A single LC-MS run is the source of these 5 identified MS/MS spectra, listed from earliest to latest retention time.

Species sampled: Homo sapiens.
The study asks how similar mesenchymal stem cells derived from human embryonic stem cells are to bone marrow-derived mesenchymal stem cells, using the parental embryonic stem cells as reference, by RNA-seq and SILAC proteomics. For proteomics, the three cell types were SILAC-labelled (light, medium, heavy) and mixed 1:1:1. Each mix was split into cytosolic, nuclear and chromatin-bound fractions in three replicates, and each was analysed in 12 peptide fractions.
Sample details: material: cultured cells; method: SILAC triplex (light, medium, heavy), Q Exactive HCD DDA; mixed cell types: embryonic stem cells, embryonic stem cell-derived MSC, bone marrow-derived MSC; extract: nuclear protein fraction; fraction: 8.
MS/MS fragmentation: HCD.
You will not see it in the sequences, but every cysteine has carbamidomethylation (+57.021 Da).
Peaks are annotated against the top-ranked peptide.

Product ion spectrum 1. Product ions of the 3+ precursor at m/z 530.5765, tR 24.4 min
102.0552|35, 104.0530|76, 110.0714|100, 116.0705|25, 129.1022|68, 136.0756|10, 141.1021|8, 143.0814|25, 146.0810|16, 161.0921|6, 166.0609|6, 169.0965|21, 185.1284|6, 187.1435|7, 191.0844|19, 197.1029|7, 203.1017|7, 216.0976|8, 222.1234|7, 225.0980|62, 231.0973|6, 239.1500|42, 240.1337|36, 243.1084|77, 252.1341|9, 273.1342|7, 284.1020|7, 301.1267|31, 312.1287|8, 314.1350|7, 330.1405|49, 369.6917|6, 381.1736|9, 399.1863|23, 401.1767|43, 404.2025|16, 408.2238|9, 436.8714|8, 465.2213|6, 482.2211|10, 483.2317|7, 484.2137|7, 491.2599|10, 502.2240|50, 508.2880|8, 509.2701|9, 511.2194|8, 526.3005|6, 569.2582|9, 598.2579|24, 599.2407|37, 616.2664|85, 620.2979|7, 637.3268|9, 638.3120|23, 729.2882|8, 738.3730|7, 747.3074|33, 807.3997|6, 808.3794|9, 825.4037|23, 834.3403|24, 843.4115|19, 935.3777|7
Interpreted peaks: 243.1084 = y2 +HS, 330.1405 = y3 +S, 401.1767 = y4 +A, 502.2240 = y5 +T, 616.2664 = y6 +N, 747.3074 = y7 +M, 834.3403 = y8 +S, 935.3777 = y9 +T, 526.3005 = b5, 843.4115 = b8 +ETS, 225.0980 = y2-H2O, 312.1287 = y3-H2O, 484.2137 = y5-H2O, 598.2579 = y6-H2O, 599.2407 = y6-NH3, 239.1500 = b2-H2O, 240.1337 = b2-NH3, 169.0965 = b3-NH3++, 408.2238 = b4-NH3, 508.2880 = b5-H2O, 509.2701 = b5-NH3, 637.3268 = b6-H2O, 638.3120 = b6-NH3, 738.3730 = b7-H2O, 369.6917 = b7-H2O++, 825.4037 = b8-H2O, 203.1017 = int(TE-CO), 216.0976 = int(NT), 231.0973 = int(TE), 399.1863 = int(PATE), 102.0552 = E immonium, 104.0530 = M immonium, 110.0714 = H immonium
Sequences that fit:
* QKPATETSMNTASHS [almost certain]

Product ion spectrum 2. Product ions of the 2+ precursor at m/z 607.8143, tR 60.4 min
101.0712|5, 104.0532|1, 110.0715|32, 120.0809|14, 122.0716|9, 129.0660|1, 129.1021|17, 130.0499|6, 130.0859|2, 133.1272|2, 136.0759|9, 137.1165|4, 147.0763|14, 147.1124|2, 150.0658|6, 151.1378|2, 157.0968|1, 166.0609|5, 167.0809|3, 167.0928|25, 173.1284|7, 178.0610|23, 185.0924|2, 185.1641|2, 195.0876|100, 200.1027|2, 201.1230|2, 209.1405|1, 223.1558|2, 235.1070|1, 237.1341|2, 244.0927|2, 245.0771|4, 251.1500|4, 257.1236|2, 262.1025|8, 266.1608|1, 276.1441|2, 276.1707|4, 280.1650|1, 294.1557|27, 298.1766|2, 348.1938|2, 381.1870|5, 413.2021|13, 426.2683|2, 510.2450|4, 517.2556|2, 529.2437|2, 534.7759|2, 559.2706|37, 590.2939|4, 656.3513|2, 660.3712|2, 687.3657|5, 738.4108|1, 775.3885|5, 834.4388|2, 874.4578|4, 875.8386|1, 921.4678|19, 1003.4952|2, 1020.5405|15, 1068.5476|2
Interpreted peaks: 147.0763 = y1 +Q, 262.1025 = y2 +D, 559.2706 = y5 +PSL, 687.3657 = y6 +K, 834.4388 = y7 +F, 921.4678 = y8 +S, 1020.5405 = y9 +V, 195.0876 = b2 +GH, 294.1557 = b3 +V, 381.1870 = b4 +S, 656.3513 = b6 +FK, 1068.5476 = b10, 534.7759 = b10++, 129.0660 = y1-H2O, 130.0499 = y1-NH3, 244.0927 = y2-H2O, 245.0771 = y2-NH3, 276.1441 = b3-H2O, 510.2450 = b5-H2O, 167.0928 = a2, 266.1608 = a3, 157.0968 = int(PS-CO), 167.0809 = int(PS-H2O), 173.1284 = int(SL-CO), 185.0924 = int(PS), 201.1230 = int(SL), 209.1405 = int(HV-CO), 235.1070 = int(SF), 237.1341 = int(HV), 276.1707 = int(FK), 280.1650 = int(PSL-H2O), 298.1766 = int(PSL), 413.2021 = int(PSLD), 426.2683 = int(KPSL), 101.0712 = Q immonium, 110.0715 = H immonium, 120.0809 = F immonium
Sequences that fit:
* GHVSFKPSLDQ [almost certain]

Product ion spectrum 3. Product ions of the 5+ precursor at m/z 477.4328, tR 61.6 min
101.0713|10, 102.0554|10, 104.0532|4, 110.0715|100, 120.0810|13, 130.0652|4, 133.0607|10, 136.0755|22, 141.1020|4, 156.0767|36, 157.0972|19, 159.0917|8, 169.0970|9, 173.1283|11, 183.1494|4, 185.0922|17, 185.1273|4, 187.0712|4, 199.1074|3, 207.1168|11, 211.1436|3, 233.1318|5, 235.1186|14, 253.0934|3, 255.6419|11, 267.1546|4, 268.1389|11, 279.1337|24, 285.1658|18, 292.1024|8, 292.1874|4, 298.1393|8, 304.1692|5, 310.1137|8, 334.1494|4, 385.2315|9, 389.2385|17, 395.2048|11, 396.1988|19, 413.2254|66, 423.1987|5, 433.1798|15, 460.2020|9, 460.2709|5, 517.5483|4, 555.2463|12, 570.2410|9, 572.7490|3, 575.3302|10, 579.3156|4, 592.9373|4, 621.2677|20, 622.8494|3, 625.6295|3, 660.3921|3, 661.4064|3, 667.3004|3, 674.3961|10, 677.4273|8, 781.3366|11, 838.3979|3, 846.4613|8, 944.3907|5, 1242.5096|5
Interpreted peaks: 156.0767 = y1 +H, 433.1798 = y4 +GGY, 570.2410 = y5 +H, 667.3004 = y6 +P, 334.1494 = y6++, 781.3366 = y8 +GG, 944.3907 = y9 +Y, 572.7490 = y11++ +AE, 621.2677 = y12++ +P, 460.2020 = y13+++ +H, 517.5483 = y15+++ +GD, 555.2463 = y16+++ +L, 592.9373 = y17+++ +L, 285.1658 = b2 +QR, 413.2254 = b3 +Q, 207.1168 = b3++, 255.6419 = b4++ +P, 304.1692 = b5++ +P, 267.1546 = b2-H2O, 268.1389 = b2-NH3, 396.1988 = b3-NH3, 101.0713 = a1, 385.2315 = a3, 141.1020 = int(PA-CO), 169.0970 = int(PA), 183.1494 = int(PL-CO), 211.1436 = int(PL), 235.1186 = int(HP), 253.0934 = int(DH), 298.1393 = int(PAE), 310.1137 = int(GDH), 423.1987 = int(LGDH), 102.0554 = E immonium, 110.0715 = H immonium, 136.0755 = Y immonium
Sequences that fit:
* QRQPPLLGDHPAEYGGPHGGYH [almost certain]

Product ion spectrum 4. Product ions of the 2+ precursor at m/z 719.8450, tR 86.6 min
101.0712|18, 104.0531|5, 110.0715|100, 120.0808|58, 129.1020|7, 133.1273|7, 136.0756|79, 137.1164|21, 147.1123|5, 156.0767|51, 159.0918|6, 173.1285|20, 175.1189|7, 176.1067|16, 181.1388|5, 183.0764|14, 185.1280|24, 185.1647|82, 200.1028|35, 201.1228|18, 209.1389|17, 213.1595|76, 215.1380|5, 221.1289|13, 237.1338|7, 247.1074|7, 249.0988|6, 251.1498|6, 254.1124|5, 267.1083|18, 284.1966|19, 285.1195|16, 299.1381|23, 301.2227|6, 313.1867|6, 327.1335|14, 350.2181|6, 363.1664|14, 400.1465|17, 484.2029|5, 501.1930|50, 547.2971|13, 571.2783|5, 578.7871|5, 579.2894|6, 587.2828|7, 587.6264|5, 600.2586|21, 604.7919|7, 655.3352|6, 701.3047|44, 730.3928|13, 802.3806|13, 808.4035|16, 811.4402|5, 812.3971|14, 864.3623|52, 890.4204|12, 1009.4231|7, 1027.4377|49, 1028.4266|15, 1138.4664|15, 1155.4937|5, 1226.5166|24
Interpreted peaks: 156.0767 = y1 +H, 285.1195 = y2 +E, 400.1465 = y3 +D, 501.1930 = y4 +T, 600.2586 = y5 +V, 701.3047 = y6 +T, 864.3623 = y7 +Y, 1027.4377 = y8 +Y, 1155.4937 = y9 +Q, 1226.5166 = y10 +A, 213.1595 = b2 +VL, 284.1966 = b3 +A, 267.1083 = y2-H2O, 1009.4231 = y8-H2O, 1138.4664 = y9-NH3, 185.1647 = a2, 173.1285 = int(TV-CO), 185.1280 = int(LA), 200.1028 = int(AQ), 201.1228 = int(TV), 299.1381 = int(YY-CO), 313.1867 = int(LAQ), 327.1335 = int(YY), 363.1664 = int(AQY), 101.0712 = Q immonium, 110.0715 = H immonium, 136.0756 = Y immonium
Sequences that fit:
* VLAQYYTVTDEH [almost certain]

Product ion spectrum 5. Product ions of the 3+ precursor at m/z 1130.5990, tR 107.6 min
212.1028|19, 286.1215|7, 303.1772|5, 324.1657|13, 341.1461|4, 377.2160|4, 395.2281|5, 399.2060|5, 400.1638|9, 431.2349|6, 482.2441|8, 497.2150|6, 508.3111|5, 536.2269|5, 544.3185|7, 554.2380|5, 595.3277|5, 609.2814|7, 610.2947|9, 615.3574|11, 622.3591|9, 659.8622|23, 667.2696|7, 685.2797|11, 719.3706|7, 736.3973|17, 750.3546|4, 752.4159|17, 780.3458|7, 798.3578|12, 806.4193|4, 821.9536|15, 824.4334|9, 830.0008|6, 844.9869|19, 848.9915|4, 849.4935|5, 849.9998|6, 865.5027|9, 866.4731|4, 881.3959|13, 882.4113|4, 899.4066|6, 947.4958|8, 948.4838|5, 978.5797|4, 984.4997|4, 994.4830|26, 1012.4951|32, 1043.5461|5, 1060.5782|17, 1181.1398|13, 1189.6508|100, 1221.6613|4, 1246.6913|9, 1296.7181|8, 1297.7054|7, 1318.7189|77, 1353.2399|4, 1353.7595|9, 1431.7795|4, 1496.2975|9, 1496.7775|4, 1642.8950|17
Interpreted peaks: 303.1772 = y3 +AGR, 431.2349 = y4 +Q, 544.3185 = y5 +L, 615.3574 = y6 +A, 752.4159 = y7 +H, 865.5027 = y8 +I, 978.5797 = y9 +I, 1221.6613 = y11 +NE, 1318.7189 = y12 +P, 659.8622 = y12++, 1642.8950 = y15 +PNI, 821.9536 = y15++, 1189.6508 = y22++, 1296.7181 = y24++ +TI, 1353.2399 = y25++ +I, 286.1215 = b3 +MGP, 400.1638 = b5 +GG, 497.2150 = b6 +P, 554.2380 = b7 +G, 685.2797 = b8 +M, 798.3578 = b9 +I, 899.4066 = b10 +T, 1012.4951 = b11 +I, 1181.1398 = y22-NH3++, 536.2269 = b7-H2O, 667.2696 = b8-H2O, 780.3458 = b9-H2O, 881.3959 = b10-H2O, 994.4830 = b11-H2O, 984.4997 = a11, 212.1028 = int(NP), 341.1461 = int(PNE), 395.2281 = int(IPPS), 399.2060 = int(PGMI), 508.3111 = int(PPSIL)
Sequences that fit:
* MGPGGPGMITIPPSILNNPNIPNEIIHALQAGR [almost certain]